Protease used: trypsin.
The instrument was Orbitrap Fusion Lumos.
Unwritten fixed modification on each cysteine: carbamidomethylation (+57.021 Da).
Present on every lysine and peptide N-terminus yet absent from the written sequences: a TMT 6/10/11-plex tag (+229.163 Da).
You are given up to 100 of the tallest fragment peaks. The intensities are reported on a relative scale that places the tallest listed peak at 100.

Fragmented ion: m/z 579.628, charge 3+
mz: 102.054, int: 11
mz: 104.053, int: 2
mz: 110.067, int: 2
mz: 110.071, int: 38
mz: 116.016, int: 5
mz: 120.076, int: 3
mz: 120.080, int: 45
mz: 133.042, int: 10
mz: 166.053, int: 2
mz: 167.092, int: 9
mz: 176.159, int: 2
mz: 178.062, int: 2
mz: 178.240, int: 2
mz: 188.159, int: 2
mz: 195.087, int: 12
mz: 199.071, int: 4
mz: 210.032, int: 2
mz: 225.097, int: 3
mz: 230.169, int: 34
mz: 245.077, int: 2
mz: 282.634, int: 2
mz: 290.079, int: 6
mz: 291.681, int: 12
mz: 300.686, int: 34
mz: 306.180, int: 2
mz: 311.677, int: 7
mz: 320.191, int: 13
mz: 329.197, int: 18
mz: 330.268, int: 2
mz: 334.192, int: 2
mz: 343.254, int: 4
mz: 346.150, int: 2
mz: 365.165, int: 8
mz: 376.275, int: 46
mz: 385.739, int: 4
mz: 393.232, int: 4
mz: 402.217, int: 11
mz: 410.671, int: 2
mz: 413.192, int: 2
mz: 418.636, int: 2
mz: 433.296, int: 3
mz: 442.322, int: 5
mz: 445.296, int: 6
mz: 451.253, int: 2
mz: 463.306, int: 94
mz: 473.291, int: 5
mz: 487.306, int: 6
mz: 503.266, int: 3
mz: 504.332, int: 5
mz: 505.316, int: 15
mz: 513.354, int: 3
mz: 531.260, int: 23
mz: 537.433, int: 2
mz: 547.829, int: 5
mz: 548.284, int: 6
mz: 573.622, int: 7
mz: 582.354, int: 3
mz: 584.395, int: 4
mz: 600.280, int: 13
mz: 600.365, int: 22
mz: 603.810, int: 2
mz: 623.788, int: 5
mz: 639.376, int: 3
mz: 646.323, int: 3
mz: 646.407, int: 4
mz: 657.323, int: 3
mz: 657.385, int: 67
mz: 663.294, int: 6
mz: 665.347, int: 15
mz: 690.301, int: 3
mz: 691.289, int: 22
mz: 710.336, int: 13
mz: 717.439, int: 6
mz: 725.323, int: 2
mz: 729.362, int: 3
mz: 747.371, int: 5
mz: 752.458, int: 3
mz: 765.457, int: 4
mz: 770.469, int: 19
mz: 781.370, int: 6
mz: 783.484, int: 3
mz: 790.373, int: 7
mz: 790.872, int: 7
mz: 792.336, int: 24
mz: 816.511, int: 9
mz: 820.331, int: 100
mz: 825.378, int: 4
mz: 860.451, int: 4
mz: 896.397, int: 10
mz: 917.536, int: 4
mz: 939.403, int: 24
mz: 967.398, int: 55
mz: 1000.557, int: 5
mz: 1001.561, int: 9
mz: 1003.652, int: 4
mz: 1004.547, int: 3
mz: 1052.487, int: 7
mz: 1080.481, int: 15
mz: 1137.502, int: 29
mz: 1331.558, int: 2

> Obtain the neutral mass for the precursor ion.
1735.862 Da, i.e. (m/z − 1.00728) × 3.

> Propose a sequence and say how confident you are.
  GDECEFLGHSK: 99%

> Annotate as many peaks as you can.
376.275 → y1+
463.306 → y2+
600.365 → y3+
300.686 → y3++
657.385 → y4+
329.197 → y4++
770.469 → y5+
385.739 → y5++
917.536 → y6+
603.810 → y8++
402.217 → b2+
531.260 → b3+
691.289 → b4+
820.331 → b5+
967.398 → b6+
1080.481 → b7+
1137.502 → b8+
445.296 → y2-H2O+
582.354 → y3-H2O+
291.681 → y3-H2O++
639.376 → y4-H2O+
320.191 → y4-H2O++
752.458 → y5-H2O+
503.266 → a3+
663.294 → a4+
792.336 → a5+
939.403 → a6+
1052.487 → a7+
573.622 → precursor-H2O+++
167.092 → int GH-CO
195.087 → int GH
225.097 → int HS
245.077 → int DE
290.079 → int EC
102.054 → imm. E
110.071 → imm. H
120.080 → imm. F
133.042 → imm. C(cam)
230.169 → cleaved tag

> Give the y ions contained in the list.
y1, y2, y3, y4, y5, y6 and y8.

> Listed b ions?
b2, b3, b4, b5, b6, b7 and b8.